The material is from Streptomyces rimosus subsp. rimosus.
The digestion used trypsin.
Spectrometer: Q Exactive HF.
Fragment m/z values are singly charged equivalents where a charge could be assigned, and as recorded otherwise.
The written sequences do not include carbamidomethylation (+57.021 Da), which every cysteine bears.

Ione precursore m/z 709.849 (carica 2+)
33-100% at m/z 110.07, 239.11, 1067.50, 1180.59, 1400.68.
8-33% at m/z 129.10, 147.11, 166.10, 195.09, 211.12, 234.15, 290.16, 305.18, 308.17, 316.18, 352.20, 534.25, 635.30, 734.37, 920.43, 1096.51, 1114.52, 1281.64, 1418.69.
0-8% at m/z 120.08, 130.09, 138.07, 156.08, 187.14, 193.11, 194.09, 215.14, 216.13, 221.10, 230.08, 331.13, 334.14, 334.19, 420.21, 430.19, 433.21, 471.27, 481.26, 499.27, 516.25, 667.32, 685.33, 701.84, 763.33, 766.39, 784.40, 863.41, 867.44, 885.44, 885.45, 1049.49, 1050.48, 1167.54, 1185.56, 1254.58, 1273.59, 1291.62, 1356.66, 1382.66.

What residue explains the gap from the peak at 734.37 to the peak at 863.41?
The match is glutamate (E): gap 129.04, residue mass 129.04.

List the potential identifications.
HTIFGEVTNDASK (confidence 99%)

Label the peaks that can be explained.
110.07: immonium H; 120.08: immonium F; 129.10: y1-H2O; 130.09: y1-NH3; 147.11: y1; 187.14: internal TI-CO; 211.12: a2; 215.14: internal TI; 216.13: y2-H2O; 221.10: b2-H2O; 230.08: internal ND; 234.15: y2; 239.11: b2; 305.18: y3; 331.13: internal TND; 334.14: internal FGE; 334.19: b3-H2O; 352.20: b3; 420.21: y4; 430.19: internal VTND; 433.21: internal FGEV; 471.27: a4; 481.26: b4-H2O; 499.27: b4; 516.25: y5-H2O; 534.25: y5; 635.30: y6; 667.32: b6-H2O; 685.33: b6; 734.37: y7; 766.39: b7-H2O; 784.40: b7; 863.41: y8; 867.44: b8-H2O; 885.45: b8; 920.43: y9; 1049.49: y10-H2O; 1050.48: y10-NH3; 1067.50: y10; 1096.51: b10-H2O; 1114.52: b10; 1167.54: b11-H2O; 1180.59: y11; 1185.56: b11; 1254.58: b12-H2O; 1281.64: y12; 1418.69: precursor

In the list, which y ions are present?
y1, y2, y3, y4, y5, y6, y7, y8, y9, y10, y11 and y12.